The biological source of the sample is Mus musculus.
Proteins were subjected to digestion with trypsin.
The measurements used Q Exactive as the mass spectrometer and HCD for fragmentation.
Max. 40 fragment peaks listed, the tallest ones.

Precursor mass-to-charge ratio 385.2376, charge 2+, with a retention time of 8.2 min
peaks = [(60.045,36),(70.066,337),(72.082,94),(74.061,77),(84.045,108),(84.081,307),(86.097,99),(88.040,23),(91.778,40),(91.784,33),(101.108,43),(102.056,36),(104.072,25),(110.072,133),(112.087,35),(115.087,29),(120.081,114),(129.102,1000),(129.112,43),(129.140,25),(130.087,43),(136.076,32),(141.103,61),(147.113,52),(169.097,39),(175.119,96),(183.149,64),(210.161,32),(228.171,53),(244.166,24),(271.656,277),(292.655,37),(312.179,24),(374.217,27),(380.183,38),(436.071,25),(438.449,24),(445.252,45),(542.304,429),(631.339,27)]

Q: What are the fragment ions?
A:
175.12	y1
374.22	y3
445.25	y4
542.30	y5
271.66	y5(2+)
228.17	b2
210.16	b2-18
101.11	a1
70.07	imm(P)
72.08	imm(V)
84.05	imm(Q-17)
84.08	imm(K-17)
112.09	imm(R-17)
129.11	imm(R)

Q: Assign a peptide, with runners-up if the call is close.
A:
* KVPAAQR	0.95